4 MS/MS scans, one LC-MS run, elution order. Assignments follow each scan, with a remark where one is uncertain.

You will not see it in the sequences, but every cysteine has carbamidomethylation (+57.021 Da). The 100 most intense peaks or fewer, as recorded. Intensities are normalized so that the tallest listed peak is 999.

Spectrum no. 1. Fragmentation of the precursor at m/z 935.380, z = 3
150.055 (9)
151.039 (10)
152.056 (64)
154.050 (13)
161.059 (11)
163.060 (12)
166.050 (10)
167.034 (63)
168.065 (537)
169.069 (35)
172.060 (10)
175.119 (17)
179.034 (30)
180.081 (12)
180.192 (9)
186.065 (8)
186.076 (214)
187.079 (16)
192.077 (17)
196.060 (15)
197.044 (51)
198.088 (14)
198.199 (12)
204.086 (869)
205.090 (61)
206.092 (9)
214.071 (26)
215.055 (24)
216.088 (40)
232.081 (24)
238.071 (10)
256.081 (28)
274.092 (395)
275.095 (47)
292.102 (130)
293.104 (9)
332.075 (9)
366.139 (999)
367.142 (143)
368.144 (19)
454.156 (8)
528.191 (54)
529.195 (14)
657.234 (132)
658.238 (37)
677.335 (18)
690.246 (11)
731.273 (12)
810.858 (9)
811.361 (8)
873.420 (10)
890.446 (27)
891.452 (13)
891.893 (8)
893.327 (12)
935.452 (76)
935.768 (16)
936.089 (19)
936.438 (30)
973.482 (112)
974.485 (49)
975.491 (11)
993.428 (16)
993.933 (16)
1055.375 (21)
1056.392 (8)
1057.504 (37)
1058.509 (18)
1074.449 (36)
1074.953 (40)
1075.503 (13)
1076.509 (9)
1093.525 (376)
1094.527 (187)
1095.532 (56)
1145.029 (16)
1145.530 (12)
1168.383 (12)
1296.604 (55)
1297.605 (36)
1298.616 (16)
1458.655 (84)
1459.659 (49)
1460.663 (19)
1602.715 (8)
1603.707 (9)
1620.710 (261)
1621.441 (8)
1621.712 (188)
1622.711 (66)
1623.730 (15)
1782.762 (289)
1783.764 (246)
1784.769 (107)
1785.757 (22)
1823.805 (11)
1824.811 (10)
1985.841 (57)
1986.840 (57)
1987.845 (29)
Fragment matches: HexHexNAc oxonium = 366.139; HexNAc oxonium = 204.086; HexNAc-2H2O oxonium = 168.065; NeuAc-H2O oxonium = 274.092; Y1 = 1093.525; Y5 = 1782.762; Y4 = 1620.710; Y5 13C = 1783.764; HexNAc-H2O oxonium = 186.076; Y4 13C = 1621.712; Y1 13C = 1094.527; HexHexNAc oxonium 13C = 367.142; HexHexNAcNeuAc oxonium = 657.234; NeuAc oxonium = 292.102; Y5 13C2 = 1784.769; Y3 = 1458.655; Y4 13C2 = 1622.711; HexNAc oxonium 13C = 205.090; Y1 13C2 = 1095.532; Y2 = 1296.604; Hex2HexNAc oxonium = 528.191; Y3 13C = 1459.659; NeuAc-H2O oxonium 13C = 275.095; HexHexNAcNeuAc oxonium 13C = 658.238; Y2 13C = 1297.605; HexNAc-2H2O oxonium 13C = 169.069; Y0 = 890.446; Y5 13C3 = 1785.757; HexHexNAc oxonium 13C2 = 368.144; Y3 13C2 = 1460.663; y6 = 677.335; y1 = 175.119; Y2 13C2 = 1298.616; HexNAc-H2O oxonium 13C = 187.079; Hex2HexNAc oxonium 13C = 529.195; Y0 13C = 891.452; HexNAc oxonium 13C2 = 206.092; NeuAc oxonium 13C = 293.104
Best match: N[Glycan:HexNAc4Hex5NeuAc1]VSWATGR, 90%

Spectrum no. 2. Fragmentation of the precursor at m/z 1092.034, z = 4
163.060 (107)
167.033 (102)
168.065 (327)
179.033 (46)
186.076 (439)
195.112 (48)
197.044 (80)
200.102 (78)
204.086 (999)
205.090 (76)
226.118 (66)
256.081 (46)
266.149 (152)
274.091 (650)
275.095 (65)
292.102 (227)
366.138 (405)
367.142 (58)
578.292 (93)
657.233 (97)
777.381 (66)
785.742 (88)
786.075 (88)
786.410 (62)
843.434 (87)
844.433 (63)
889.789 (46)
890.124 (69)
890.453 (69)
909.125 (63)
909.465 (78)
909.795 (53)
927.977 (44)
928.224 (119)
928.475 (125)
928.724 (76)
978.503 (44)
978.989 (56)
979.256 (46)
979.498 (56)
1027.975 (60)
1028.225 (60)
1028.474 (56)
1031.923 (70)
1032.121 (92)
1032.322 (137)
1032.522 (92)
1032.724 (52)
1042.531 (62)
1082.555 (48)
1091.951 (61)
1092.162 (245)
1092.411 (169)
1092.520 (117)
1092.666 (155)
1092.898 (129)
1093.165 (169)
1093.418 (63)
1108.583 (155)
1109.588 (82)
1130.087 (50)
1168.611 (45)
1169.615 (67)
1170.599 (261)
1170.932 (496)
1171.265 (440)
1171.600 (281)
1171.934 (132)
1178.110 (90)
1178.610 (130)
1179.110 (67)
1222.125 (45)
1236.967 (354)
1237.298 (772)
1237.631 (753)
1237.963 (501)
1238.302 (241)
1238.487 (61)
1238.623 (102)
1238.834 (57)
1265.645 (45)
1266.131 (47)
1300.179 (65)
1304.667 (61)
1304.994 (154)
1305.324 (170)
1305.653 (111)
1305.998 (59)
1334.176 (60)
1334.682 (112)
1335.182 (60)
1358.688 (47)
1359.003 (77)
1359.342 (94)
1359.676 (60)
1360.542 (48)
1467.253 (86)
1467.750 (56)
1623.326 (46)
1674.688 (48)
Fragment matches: none
Best match: no peptide assigned

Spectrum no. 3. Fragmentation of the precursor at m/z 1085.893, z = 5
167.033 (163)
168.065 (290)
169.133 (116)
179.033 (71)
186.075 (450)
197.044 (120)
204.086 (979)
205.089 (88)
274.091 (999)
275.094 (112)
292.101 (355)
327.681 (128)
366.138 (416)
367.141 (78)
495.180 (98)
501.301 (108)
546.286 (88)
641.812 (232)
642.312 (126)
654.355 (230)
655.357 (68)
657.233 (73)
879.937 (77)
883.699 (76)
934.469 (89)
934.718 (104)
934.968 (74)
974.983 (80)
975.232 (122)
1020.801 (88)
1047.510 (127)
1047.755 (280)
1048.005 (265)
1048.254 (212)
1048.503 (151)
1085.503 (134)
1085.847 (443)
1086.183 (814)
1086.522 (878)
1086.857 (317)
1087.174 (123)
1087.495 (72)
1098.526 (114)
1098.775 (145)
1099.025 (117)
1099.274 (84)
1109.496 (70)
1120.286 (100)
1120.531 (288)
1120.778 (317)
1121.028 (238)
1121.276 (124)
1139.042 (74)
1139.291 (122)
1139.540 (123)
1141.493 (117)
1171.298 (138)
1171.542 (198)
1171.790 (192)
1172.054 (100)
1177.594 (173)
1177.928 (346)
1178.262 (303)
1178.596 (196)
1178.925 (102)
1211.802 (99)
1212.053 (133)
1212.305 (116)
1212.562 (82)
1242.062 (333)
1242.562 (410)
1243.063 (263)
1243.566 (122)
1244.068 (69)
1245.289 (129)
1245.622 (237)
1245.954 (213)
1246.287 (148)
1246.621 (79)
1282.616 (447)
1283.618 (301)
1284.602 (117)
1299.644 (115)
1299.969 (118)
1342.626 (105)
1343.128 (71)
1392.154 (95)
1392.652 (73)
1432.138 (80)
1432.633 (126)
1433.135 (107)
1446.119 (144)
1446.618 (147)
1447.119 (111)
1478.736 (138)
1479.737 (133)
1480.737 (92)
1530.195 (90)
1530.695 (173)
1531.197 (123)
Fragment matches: none
Best match: unknown

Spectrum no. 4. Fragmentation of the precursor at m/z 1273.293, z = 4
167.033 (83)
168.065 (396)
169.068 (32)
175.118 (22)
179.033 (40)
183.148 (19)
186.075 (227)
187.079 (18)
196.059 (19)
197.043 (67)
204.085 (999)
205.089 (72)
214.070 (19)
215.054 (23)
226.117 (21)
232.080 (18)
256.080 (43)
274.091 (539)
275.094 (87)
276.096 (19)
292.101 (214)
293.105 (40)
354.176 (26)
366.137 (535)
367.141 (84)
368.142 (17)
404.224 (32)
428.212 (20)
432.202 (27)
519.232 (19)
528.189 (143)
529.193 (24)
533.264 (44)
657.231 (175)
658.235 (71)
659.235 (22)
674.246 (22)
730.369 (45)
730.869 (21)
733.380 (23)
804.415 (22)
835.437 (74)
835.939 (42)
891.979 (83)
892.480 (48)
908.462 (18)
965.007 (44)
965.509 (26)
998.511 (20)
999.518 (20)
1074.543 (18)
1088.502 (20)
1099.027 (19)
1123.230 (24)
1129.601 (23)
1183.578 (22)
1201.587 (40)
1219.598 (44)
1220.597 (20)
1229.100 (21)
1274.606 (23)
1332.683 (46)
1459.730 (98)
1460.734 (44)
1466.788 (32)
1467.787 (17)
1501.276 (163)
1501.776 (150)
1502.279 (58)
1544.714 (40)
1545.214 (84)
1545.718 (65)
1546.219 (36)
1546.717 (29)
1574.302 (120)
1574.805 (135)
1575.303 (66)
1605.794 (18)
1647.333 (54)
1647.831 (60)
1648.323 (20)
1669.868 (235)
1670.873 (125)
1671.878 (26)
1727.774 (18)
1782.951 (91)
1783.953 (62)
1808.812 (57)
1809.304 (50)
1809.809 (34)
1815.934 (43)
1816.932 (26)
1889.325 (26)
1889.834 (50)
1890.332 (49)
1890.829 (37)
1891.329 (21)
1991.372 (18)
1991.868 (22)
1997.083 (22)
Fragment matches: HexNAc oxonium = 204.085; NeuAc-H2O oxonium = 274.091; HexHexNAc oxonium = 366.137; HexNAc-2H2O oxonium = 168.065; HexNAc-H2O oxonium = 186.075; NeuAc oxonium = 292.101; HexHexNAcNeuAc oxonium = 657.231; Hex2HexNAc oxonium = 528.189; NeuAc-H2O oxonium 13C = 275.094; HexHexNAc oxonium 13C = 367.141; Y1++ 13C = 1545.214; HexNAc oxonium 13C = 205.089; HexHexNAcNeuAc oxonium 13C = 658.235; Y1++ 13C2 = 1545.718; Y1++ = 1544.714; NeuAc oxonium 13C = 293.105; Y1++ 13C3 = 1546.219; HexNAc-2H2O oxonium 13C = 169.068; y3 = 432.202; internal PQQ = 354.176; Hex2HexNAc oxonium 13C = 529.193; y1 = 175.118; HexHexNAcNeuAc oxonium 13C2 = 659.235; internal PQ = 226.117; NeuAc-H2O oxonium 13C2 = 276.096; y4 = 519.232; HexNAc-H2O oxonium 13C = 187.079; HexHexNAc oxonium 13C2 = 368.142
Best match: VDIPQQPMGIIAVANDTNSCELSPCR, carrying an N-glycan of composition HexNAc4Hex5NeuAc2 (+2204.772 Da) at an undetermined site, 90%

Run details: Digest: trypsin. Which fragmentation method? HCD.